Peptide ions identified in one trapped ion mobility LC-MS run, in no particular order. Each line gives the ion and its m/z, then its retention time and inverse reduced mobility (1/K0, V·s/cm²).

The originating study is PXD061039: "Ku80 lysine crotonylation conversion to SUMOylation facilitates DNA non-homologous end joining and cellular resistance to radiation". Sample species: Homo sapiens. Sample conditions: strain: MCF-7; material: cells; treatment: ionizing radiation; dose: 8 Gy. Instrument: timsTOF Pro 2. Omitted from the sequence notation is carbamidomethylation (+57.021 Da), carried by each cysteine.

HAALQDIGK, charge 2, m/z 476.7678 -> 1/K0 0.827, RT 15.5 min
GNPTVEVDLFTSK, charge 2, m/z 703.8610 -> 1/K0 0.991, RT 42.2 min
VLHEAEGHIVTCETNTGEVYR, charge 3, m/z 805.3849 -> 1/K0 0.928, RT 22.6 min
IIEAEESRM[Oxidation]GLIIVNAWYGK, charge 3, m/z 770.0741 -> 1/K0 1.076, RT 58.4 min
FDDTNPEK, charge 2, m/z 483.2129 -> 1/K0 0.818, RT 12.7 min
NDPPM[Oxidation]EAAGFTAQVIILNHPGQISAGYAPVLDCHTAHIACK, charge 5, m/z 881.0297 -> 1/K0 1.103, RT 48.0 min
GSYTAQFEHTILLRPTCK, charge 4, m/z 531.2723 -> 1/K0 0.852, RT 35.5 min
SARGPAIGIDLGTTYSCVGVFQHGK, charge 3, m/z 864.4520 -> 1/K0 1.143, RT 59.0 min
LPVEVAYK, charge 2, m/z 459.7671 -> 1/K0 0.832, RT 29.3 min
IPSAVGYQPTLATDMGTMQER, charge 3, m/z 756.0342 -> 1/K0 1.035, RT 42.9 min
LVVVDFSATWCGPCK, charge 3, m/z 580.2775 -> 1/K0 0.883, RT 50.8 min
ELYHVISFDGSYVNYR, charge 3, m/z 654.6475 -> 1/K0 0.937, RT 43.1 min
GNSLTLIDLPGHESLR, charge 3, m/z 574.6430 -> 1/K0 0.837, RT 42.3 min
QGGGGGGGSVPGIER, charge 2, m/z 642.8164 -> 1/K0 0.917, RT 19.3 min
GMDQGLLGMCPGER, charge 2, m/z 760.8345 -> 1/K0 1.028, RT 38.6 min
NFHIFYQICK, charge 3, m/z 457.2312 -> 1/K0 0.776, RT 38.3 min
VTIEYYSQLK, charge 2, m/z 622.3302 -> 1/K0 0.945, RT 34.6 min